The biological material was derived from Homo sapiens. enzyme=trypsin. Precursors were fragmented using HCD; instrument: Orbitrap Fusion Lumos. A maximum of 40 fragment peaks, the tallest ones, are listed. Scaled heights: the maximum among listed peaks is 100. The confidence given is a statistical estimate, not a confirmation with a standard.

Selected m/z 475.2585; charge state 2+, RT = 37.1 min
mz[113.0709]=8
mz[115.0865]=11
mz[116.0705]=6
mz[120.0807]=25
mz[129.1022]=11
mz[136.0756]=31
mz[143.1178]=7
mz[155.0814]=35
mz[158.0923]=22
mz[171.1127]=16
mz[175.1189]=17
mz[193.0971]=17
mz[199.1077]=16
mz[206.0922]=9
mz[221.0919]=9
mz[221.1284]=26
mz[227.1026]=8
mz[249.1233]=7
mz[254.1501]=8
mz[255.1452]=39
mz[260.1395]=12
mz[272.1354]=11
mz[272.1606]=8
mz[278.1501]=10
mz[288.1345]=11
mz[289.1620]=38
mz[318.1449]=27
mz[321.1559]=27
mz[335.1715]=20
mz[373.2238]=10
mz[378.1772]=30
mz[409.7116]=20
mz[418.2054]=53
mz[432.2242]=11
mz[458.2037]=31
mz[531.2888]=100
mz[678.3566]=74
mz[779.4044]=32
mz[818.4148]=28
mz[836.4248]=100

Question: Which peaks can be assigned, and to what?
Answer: 175.1189 is y1 +R | 289.1620 is y2 +N | 418.2054 is y3 +E | 531.2888 is y4 +L | 678.3566 is y5 +F | 779.4044 is y6 +T | 836.4248 is y7 +G | 171.1127 is b2 +LG | 272.1606 is b3 +T | 158.0923 is y1-NH3 | 272.1354 is y2-NH3 | 818.4148 is y7-H2O | 409.7116 is y7-H2O^2 | 254.1501 is b3-H2O | 143.1178 is a2 | 221.1284 is int(TF-CO) | 249.1233 is int(TF) | 120.0807 is immonium F

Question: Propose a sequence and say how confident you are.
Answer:
#1 LGTFLENR	99%